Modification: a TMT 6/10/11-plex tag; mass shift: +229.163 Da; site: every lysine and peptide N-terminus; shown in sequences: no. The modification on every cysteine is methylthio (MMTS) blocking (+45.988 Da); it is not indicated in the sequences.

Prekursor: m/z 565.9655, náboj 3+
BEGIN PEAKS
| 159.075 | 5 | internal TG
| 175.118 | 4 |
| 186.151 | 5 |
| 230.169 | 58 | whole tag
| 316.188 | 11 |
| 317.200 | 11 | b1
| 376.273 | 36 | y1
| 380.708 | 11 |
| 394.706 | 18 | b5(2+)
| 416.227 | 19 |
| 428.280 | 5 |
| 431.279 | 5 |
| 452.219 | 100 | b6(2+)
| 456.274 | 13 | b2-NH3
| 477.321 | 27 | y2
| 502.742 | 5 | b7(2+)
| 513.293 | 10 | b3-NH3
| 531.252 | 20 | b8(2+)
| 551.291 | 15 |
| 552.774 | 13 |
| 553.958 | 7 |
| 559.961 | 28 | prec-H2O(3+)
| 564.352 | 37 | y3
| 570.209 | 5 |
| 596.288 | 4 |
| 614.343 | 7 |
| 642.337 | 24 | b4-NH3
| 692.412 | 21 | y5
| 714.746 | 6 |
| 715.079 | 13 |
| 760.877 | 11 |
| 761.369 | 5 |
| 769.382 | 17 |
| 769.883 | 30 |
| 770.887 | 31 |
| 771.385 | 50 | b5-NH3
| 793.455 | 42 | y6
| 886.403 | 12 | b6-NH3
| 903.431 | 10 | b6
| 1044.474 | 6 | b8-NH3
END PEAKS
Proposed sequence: SRGEEDTGASTK (99%)
Chemical formula: C63[13C]8H120N18[15N]2O27 | Precursor error: -5.5 ppm | Explained intensity: 71% | From protein: Nuclear speckle splicing regulatory protein 1 (Nsrp1, Q4FZU3) | Organism: Rattus norvegicus

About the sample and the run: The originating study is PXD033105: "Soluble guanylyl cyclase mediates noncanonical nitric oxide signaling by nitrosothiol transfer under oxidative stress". Species listed for the study: Mus musculus and Rattus norvegicus. The proteins underwent trypsin digestion. MS used: Q Exactive HF.